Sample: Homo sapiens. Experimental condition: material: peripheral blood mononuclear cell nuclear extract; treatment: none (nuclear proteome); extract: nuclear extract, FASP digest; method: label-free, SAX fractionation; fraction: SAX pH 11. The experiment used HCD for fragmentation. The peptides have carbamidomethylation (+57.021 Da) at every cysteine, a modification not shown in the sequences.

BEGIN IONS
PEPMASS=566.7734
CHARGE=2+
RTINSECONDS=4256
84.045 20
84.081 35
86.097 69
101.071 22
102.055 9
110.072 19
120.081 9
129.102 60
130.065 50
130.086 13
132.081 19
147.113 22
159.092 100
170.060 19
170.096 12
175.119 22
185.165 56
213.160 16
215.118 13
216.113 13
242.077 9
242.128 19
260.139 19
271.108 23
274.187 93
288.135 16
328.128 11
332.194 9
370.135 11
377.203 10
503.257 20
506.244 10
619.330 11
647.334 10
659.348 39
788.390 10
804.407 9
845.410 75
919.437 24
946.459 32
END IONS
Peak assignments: 175.119 is y1 +R; 274.187 is y2 +V; 503.257 is y4 +ND; 659.348 is y6 +GV; 788.390 is y7 +E; 845.410 is y8 +G; 946.459 is y9 +T; 288.135 is b2 +WT; 260.139 is a2; 84.045 is immonium E-H2O; 102.055 is immonium E; 159.092 is immonium W
Best candidate: WTGEGVNDVR
Estimated confidence: confident, 99%
Modifications: none; Molecular formula: C48H73N15O17; Precursor mass error: +1.2 ppm; Intensity explained: 43%; Backbone bonds with an ion: 7 of 9; Source protein: Drebrin-like protein (DBNL, Q9UJU6); Taxon: Homo sapiens